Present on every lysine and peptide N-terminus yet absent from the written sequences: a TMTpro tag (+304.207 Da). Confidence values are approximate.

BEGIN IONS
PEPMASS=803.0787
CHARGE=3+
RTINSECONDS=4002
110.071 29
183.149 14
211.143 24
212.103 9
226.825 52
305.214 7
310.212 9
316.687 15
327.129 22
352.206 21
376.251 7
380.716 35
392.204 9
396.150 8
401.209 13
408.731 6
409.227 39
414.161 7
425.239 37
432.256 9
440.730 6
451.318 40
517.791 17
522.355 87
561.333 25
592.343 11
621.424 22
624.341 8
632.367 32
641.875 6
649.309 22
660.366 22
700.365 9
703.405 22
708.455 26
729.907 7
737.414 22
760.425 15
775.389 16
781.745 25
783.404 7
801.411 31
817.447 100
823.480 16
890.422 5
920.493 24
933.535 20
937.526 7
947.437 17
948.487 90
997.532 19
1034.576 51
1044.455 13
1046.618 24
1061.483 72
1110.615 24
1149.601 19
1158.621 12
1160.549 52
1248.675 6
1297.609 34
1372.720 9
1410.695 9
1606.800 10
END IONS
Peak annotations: y4 = 432.256, y6 = 660.366, y7 = 775.389, y8 = 890.422, y9 = 947.437, y10 = 1061.483, y11 = 1160.549, y12 = 1297.609, y12^2 = 649.309, y13 = 1410.695, y15 = 1606.800, b3 = 700.365, b4 = 801.411, b6 = 997.532, b7 = 1110.615, b8^2 = 624.341, y10-NH3 = 1044.455, b4-CH4SO = 737.414, b4-H2O = 783.404, b6-CH4SO = 933.535, b7-CH4SO = 1046.618, precursor-CH4SO^3 = 781.745, internal PVL = 310.212, immonium H = 110.071, whole tag = 305.214
Candidates:
1) M(ox)TFTPVLHVNGDDVESAVR (confidence 0.99)
Precursor error: -1.3 ppm | Protein match: oxoglutarate dehydrogenase (succinyl-transferring) (sucA, Q6MJP2) | Protein positions: 377-395 | Taxon: Bdellovibrio bacteriovorus | Measured neutral mass: 2406.214 Da | Residues the ladder does not order: M1-F3, P5-V6, V14-E15, S16-R19

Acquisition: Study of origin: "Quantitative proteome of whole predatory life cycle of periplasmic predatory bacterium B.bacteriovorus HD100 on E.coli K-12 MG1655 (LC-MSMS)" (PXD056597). The sample is from Bdellovibrio bacteriovorus HD100. Sample conditions: strain: HD100 and K-12 MG1655; material: cell pellet; genotype: wild type; medium: Ca/HEPES buffer. Protease used: trypsin. The spectra were recorded on Orbitrap Fusion Lumos.